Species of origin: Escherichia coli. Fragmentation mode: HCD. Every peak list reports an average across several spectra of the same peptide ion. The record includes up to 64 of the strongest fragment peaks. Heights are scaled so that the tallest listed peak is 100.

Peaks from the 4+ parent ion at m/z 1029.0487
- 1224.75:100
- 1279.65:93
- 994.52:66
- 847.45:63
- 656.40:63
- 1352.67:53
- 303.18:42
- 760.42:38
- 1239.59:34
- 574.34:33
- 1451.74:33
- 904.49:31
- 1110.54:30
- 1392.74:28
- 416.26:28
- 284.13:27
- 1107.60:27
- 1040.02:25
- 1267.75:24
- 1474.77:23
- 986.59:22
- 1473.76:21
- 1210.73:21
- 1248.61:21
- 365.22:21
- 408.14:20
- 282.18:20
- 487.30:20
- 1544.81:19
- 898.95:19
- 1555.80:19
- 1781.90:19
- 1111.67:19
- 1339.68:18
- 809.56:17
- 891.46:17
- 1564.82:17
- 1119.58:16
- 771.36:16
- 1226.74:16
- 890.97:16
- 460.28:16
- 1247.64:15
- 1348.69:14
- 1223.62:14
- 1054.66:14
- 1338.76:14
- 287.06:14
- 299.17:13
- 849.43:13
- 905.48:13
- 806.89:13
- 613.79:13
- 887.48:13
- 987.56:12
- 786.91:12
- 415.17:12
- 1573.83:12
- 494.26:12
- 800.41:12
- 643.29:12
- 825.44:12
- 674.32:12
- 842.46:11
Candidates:
1. KLLLELVNMGLPLATEALDPNSPQYLGDLFSWSAIGAR: 0.90
Modified residues: none | Molecular formula: C188H298N46O55S | Theoretical neutral mass: 4112.1656 Da | Order taken from the database: K1-V7, N8-M9, P12-D19, P20-S22, P23-Q24, G27-D28, G36-R38
Explained peaks:
- 282.18: PLA internal
- 303.18: y3
- 416.26: y4
- 487.30: y5
- 574.34: y6
- 674.32: PQYLGD internal
- 760.42: y7
- 809.56: b7
- 847.45: y8
- 890.97: y16(2+)
- 891.46: y16(2+) 13C
- 994.52: y9
- 1040.02: y19(2+)
- 1054.66: b9
- 1107.60: y10
- 1111.67: b10
- 1224.75: b11
- 1279.65: y12
- 1392.74: y13
- 1555.80: y14